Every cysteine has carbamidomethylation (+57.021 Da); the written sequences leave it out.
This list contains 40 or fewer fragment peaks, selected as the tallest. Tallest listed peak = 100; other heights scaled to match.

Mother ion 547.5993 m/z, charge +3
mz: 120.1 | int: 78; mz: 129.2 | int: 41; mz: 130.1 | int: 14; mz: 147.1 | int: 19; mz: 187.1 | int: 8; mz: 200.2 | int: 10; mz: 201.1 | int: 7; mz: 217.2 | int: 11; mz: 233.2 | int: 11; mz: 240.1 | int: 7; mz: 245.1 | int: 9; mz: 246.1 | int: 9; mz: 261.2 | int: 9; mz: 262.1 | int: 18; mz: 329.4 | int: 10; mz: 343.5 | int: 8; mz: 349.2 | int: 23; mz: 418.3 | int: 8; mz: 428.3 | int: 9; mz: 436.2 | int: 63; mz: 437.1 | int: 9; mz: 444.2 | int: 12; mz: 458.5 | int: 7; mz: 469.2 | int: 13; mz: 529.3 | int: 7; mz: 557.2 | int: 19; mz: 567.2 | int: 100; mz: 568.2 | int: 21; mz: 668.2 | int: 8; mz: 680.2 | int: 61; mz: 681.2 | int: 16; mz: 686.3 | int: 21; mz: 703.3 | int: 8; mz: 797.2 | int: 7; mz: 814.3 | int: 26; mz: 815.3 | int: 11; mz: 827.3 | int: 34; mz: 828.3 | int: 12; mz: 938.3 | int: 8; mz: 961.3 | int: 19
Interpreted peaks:
y1+ +K	147.1
y2+ +D	262.1
y3+ +S	349.2
y4+ +S	436.2
y5+ +M	567.2
y6+ +L	680.2
y7+ +F	827.3
b2+ +AK	200.2
b3+ +E	329.4
b4+ +D	444.2
b5+ +L	557.2
b6+ +E	686.3
b6++	343.5
b7+ +Q	814.3
b8+ +F	961.3
y1-H2O+	129.2
y2-NH3+	245.1
y4-H2O+	418.3
y8-H2O++	469.2
b6-H2O+	668.2
b7-NH3+	797.2
immonium F	120.1
y4+ iso1	437.1
y5+ iso1	568.2
y6+ iso1	681.2
b7+ iso1	815.3
y7+ iso1	828.3
Top candidate: AKEDLEQFLMSSDK
Posterior probability: 99%
Lower-ranked matches: nothing close
Mods: none | Molecular formula: C70H113N17O26S | Backbone bonds with an ion: 12 of 13 | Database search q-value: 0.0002 | Protein: LD24714p (Prp40, Q9VQK5) | Protein positions: 299-312 | Precursor neutral mass: 1639.776 Da | Stretches of unproven order: A1-K2

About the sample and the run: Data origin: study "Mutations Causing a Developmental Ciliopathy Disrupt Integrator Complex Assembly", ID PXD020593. The study's record names Drosophila melanogaster and Homo sapiens. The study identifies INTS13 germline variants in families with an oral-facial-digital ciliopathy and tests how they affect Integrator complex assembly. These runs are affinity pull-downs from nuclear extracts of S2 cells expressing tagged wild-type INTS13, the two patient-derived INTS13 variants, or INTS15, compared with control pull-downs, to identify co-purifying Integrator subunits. Peptides were generated by digestion with trypsin. Measurements were performed with Orbitrap Fusion as the instrument. Low-resolution MS/MS; allow 0.5 m/z on fragment masses.